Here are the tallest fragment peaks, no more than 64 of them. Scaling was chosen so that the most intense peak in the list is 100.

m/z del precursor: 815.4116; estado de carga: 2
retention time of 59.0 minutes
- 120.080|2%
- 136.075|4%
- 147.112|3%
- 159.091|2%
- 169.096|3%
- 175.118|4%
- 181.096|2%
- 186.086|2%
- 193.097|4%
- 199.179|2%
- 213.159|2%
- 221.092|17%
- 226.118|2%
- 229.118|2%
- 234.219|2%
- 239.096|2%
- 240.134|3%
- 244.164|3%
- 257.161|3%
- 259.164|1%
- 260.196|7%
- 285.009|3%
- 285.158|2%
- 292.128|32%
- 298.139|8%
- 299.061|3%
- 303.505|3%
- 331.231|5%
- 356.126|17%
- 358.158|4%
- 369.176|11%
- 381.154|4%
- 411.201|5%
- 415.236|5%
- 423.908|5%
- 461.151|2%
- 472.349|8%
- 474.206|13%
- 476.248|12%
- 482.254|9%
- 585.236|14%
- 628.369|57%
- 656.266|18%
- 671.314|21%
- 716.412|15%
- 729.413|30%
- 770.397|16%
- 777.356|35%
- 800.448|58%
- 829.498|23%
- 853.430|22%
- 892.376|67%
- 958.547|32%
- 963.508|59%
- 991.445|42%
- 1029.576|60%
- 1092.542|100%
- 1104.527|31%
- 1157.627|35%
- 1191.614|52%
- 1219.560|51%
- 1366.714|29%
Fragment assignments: y(1) 147.112, y(2) 260.196, y(3) 331.231, y(6) 628.369, y(7) 729.413, y(8) 800.448, y(9) 963.508, y(9)(2+) 482.254, y(10) 1092.542, y(11) 1191.614, b(2) 221.092, b(3) 292.128, a(2) 193.097, PA internal 169.096, VE internal 229.118, PAE internal 298.139, PAEA internal 369.176, imm(F) 120.080, imm(Y) 136.075
Candidate: GYAFVEYATPAEALK
Reliability: 0.99
Next best: -
Mods: none | Elemental formula: C77H112N16O23 | Calculated mass: 1628.8086 Da | Share of listed intensity explained: 42% | Order not shown by the fragments: G1-Y2, P10-E12

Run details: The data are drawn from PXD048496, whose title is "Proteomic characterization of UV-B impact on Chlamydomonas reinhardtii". Sample species: Chlamydomonas reinhardtii. Sample details: material: cells, membrane-enriched pellet; treatment: control (UV-B blocked); time: 16 h; medium: High Salt Medium. Protease: trypsin. Which instrument? Q Exactive HF.